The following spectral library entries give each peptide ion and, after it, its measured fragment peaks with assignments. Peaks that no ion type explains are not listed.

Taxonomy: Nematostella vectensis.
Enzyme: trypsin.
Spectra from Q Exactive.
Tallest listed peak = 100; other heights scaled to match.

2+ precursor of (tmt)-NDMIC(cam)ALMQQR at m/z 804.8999
101.071 / 9 Imm-Q
104.053 / 8 Imm-M
112.087 / 7 Imm-R-NH3
133.043 / 10 Imm-C(cam)
158.092 / 13 y1-NH3
175.118 / 43 y1
230.169 / 100 cleaved tag
286.150 / 10 y2-NH3
303.176 / 5 y2
316.217 / 4 a1
344.211 / 15 b1
345.158 / 8 int IC(cam)A
414.208 / 4 y3-NH3
459.239 / 46 b2
562.275 / 7 y4
590.279 / 21 b3
675.363 / 7 y5
703.362 / 13 b4
746.396 / 5 y6
796.387 / 5 precursor-NH3²⁺
863.388 / 12 b5
906.422 / 9 y7
934.429 / 19 b6
1019.509 / 6 y8
1047.514 / 12 b7
1150.550 / 14 y9
Assignment confidence: firm, 99%